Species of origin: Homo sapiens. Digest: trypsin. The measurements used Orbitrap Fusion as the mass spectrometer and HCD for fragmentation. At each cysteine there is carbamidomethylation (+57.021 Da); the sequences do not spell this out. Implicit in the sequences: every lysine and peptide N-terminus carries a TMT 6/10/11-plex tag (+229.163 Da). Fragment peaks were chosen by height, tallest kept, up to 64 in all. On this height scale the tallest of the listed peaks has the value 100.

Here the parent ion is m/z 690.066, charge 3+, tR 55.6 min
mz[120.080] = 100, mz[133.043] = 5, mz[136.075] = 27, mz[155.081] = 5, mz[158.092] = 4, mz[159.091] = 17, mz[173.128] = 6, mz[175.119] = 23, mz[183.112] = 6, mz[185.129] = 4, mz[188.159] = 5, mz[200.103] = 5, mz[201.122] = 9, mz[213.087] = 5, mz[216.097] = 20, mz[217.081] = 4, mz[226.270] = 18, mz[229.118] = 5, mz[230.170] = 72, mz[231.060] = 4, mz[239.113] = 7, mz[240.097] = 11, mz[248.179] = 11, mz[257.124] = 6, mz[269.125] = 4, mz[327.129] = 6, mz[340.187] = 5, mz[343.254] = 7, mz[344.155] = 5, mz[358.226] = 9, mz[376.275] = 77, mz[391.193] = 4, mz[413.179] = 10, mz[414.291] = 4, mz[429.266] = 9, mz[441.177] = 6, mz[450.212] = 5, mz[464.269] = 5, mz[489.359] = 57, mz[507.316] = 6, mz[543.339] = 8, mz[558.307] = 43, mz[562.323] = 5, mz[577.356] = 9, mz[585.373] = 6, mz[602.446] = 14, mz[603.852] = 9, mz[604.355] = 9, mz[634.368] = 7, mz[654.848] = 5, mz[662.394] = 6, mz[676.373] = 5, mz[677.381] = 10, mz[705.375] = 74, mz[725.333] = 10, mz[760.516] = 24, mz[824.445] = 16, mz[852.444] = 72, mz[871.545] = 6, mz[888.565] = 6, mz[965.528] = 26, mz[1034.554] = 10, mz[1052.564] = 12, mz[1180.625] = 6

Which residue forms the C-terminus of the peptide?
Lysine [K].

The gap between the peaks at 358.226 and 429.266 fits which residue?
The observed gap, 71.040, agrees with the residue mass of alanine (A), 71.037.

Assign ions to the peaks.
y1: 376.275
y2: 489.359
y3: 602.446
y5: 760.516
y6: 888.565
b1: 358.226
b2: 429.266
b3: 558.307
b4: 705.375
b5: 852.444
b6: 965.528
b7: 1052.564
b8: 1180.625
y6-NH3: 871.545
b7-H2O: 1034.554
a4: 677.381
a5: 824.445
LS-CO internal: 173.128
LS-H2O internal: 183.112
QA internal: 200.103
LS internal: 201.122
SQ internal: 216.097
QQ internal: 257.124
SQQ internal: 344.155
immonium F: 120.080
cleaved tag: 230.170

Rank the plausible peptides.
QAEFFLSQQASLLK
Conf.: 99%

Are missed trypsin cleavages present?
It has none.

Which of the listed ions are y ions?
y1, y2, y3, y5 and y6.

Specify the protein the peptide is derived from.
Anaphase-promoting complex subunit 5 (ANAPC5, Q9UJX4), residues 211 to 224.

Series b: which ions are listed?
b1, b2, b3, b4, b5, b6, b7 and b8.